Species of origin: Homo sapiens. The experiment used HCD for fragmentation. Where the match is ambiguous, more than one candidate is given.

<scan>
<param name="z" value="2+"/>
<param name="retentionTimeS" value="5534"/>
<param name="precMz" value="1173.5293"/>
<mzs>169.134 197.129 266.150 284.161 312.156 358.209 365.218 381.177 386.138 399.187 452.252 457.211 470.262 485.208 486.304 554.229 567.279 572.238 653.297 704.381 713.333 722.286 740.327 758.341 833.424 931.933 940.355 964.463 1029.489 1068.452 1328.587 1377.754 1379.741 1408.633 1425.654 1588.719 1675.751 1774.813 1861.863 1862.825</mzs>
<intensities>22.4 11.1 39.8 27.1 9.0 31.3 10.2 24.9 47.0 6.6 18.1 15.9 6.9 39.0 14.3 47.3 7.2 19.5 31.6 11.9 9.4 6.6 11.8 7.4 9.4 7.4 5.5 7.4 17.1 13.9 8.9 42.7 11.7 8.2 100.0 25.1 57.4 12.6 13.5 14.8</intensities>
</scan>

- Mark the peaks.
  358.209,y3
486.304,y4
704.381,y6
833.424,y7
964.463,y8
1328.587,y11
1425.654,y12
713.333,y12^2
1588.719,y13
1675.751,y14
1774.813,y15
1861.863,y16
1029.489,y18^2
386.138,b3
485.208,b4
572.238,b5
758.341,b7
1408.633,y12-17
554.229,b5-18
653.297,b6-18
740.327,b7-18
457.211,a4
169.134,int(PV-28)
197.129,int(PV)
266.150,int(PVS-18)
284.161,int(PVS)
312.156,int(DPV)
399.187,int(DPVS)
470.262,int(PVSVS)
722.286,int(PSNYME)

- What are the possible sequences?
  [Acetyl]-MDPVSVSYPSNYMESMKPNK
Assignment confidence: 99%

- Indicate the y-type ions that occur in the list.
  y3, y4, y6, y7, y8, y11, y12, y13, y14, y15, y16 and y18.

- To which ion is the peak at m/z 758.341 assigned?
  Assignment for m/z 758.341: b7, i.e. the first 7 residues (MDPVSVS), charge 1+.

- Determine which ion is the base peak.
  The signal at m/z 1425.654 corresponds to y12, namely the last 12 residues (PSNYMESMKPNK), charge 1+.

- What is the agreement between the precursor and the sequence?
  The theoretical value, m/z 1173.5262, yields a relative error of +2.7 ppm.